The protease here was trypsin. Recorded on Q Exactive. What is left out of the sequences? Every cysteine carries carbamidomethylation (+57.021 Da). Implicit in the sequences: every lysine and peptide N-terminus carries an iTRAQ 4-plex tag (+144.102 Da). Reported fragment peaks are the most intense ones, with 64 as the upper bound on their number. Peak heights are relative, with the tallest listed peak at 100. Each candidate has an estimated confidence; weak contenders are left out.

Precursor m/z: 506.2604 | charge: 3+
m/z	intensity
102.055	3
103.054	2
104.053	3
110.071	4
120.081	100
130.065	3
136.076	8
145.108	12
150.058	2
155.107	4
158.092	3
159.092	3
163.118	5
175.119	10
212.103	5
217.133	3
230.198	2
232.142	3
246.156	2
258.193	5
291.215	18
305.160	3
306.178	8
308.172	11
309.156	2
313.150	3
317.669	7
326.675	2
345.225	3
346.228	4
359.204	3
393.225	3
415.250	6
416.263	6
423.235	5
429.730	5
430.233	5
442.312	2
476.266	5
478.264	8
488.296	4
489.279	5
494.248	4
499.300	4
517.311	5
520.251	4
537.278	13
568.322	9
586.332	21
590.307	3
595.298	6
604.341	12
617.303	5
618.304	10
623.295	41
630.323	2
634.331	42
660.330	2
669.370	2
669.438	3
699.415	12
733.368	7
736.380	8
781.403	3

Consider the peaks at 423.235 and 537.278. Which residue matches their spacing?
For a gap of 114.043, the match is asparagine (N), with residue mass 114.043.

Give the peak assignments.
175.119 y1+ +R, 423.235 y3+ +TF, 537.278 y4+ +N, 634.331 y5+ +P, 317.669 y5++, 781.403 y6+ +F, 308.172 b1+ +Y, 494.248 b2+ +W, 623.295 b3+ +E, 736.380 b4+ +I, 158.092 y1-NH3+, 305.160 y2-NH3+, 520.251 y4-NH3+, 617.303 y5-NH3+, 309.156 y5-NH3++, 595.298 a3+, 212.103 internal PN, 313.150 internal PNT, 102.055 immonium E, 120.081 immonium F, 136.076 immonium Y, 159.092 immonium W, 145.108 intact tag

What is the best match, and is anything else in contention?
{"YWEIFPNTFR": "almost certain"}

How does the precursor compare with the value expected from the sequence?
Computed m/z 506.2617, giving -2.5 ppm error.

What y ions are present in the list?
y1, y3, y4, y5 and y6.